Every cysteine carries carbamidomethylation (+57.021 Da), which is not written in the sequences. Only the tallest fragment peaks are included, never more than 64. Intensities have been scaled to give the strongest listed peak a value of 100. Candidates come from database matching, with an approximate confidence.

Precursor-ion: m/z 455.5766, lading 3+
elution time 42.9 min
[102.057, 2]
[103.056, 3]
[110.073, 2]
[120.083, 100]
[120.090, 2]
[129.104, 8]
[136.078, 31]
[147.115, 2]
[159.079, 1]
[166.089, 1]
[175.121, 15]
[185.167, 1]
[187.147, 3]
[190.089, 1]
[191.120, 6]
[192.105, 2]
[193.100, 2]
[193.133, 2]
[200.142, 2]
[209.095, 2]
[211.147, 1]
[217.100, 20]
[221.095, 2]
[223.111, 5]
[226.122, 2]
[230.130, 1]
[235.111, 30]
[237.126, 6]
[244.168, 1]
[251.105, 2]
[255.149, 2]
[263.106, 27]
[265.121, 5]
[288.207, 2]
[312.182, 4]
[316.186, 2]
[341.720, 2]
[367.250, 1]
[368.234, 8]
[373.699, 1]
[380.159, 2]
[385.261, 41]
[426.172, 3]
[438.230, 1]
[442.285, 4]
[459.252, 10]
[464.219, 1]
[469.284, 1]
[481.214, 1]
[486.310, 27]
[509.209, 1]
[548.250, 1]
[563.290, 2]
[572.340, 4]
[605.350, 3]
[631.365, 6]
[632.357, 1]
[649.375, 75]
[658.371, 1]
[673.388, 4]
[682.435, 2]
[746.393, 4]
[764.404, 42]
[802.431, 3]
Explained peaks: 102.057 immonium E, 110.073 immonium H, 120.083 immonium F, 136.078 immonium Y, 175.121 y1, 226.122 b2-18, 230.130 y3^2, 312.182 y2, 459.252 y3, 464.219 b4, 563.290 b5, 572.340 y4, 673.388 y5, 802.431 y6
First choice: DKGYVETLFHR [high]
PTMs: none
Formula: C62H93N17O18
Mass error: +14.3 ppm
Bonds covered: 7 of 10
Order not shown by the fragments: D1-Y4
Probable second peptide in the scan: FDYTPLR [z=2] - 263.106 b2, 288.207 y2, 385.261 y3, 426.172 b3, 486.310 y4, 649.375 y5, 764.404 y6

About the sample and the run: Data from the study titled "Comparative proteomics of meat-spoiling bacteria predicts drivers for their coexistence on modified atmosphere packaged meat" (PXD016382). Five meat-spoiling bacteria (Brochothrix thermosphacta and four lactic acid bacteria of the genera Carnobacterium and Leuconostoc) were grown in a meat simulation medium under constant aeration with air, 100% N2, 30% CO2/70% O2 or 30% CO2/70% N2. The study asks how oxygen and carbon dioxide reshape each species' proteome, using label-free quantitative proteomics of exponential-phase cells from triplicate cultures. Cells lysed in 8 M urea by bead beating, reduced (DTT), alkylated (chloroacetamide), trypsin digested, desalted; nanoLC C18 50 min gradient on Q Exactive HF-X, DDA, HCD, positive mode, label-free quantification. Sample conditions: material: bacterial cells; medium: meat simulation medium; time: exponential growth phase. Proteins were cut into peptides with trypsin. Instrument = Q Exactive HF-X; fragmentation = HCD.